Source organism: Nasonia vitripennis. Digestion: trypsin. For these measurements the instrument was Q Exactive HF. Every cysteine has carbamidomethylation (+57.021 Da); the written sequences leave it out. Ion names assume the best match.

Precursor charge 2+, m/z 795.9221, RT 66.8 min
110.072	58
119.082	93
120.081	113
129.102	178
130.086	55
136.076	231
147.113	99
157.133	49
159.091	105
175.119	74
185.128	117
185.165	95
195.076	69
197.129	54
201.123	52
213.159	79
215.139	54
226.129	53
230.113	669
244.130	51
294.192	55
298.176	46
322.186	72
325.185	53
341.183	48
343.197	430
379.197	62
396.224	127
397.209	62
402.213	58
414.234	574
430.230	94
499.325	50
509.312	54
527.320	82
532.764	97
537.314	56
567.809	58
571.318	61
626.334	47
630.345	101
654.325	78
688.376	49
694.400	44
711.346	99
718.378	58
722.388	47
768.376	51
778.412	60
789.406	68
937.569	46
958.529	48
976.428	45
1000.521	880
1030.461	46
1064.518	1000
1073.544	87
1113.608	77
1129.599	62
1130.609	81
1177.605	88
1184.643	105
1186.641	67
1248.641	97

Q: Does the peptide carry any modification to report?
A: Yes, the peptide carries oxidation on M10.

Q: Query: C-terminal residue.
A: The residue is arginine (R).

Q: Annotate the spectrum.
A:
- y1+, 175.119
- y2+, 322.186
- y5+, 711.346
- y6+, 768.376
- y9+, 1064.518
- y9++, 532.764
- y10+, 1177.605
- y11+, 1248.641
- b2+, 230.113
- b3+, 343.197
- b4+, 414.234
- b5+, 527.320
- y9-CH4SO+, 1000.521
- y10-CH4SO+, 1113.608
- y11-CH4SO+, 1184.643
- b3-H2O+, 325.185
- b4-H2O+, 396.224
- b4-NH3+, 397.209
- b5-H2O+, 509.312
- a5+, 499.325
- internal IA-CO, 157.133
- internal IA, 185.128
- Imm-F, 120.081

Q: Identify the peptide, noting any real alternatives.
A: TQIAIPAQGM(ox)IEFR
Reliability: confident

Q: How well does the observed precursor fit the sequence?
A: The calculated value is m/z 795.9191, and the resulting error is +3.8 ppm.

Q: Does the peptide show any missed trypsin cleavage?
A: Zero.

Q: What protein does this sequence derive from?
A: Transcriptional activator protein Pur-beta (100117729, A0A7M7H5A8), residues 159 to 172.